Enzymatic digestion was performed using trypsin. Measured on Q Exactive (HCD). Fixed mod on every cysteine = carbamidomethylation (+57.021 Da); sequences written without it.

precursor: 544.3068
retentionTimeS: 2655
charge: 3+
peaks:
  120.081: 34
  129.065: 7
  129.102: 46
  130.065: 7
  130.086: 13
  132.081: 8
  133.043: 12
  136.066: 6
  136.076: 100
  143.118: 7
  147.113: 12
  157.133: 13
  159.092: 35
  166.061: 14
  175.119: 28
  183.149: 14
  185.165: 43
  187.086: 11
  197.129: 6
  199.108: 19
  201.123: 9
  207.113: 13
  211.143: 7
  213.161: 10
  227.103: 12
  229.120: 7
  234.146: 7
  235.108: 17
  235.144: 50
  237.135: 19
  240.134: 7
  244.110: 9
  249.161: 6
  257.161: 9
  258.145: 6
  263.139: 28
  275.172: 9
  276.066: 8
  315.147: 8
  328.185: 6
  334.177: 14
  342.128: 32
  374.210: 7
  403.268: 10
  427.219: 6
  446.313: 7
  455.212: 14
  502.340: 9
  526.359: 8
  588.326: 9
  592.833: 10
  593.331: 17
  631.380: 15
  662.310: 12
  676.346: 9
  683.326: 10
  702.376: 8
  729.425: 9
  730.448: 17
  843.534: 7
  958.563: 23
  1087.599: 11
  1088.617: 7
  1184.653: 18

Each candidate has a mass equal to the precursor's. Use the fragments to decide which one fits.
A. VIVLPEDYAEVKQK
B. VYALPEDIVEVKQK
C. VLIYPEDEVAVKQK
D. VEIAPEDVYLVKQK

B, namely VYALPEDIVEVKQK.

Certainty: high
Peaks accounted for: 147.11: y1, 275.17: y2, 403.27: y3, 502.34: y4, 631.38: y5, 730.45: y6, 843.53: y7, 958.56: y8, 1087.60: y9, 1184.65: y10, 592.83: y10++, 263.14: b2, 334.18: b3, 129.10: y1-H2O, 130.09: y1-NH3, 257.16: y2-H2O, 258.15: y2-NH3, 235.14: a2, 328.19: internal-DIV, 342.13: internal-PED, 455.21: internal-LPED, 683.33: internal-PEDIVE, 136.08: immonium Y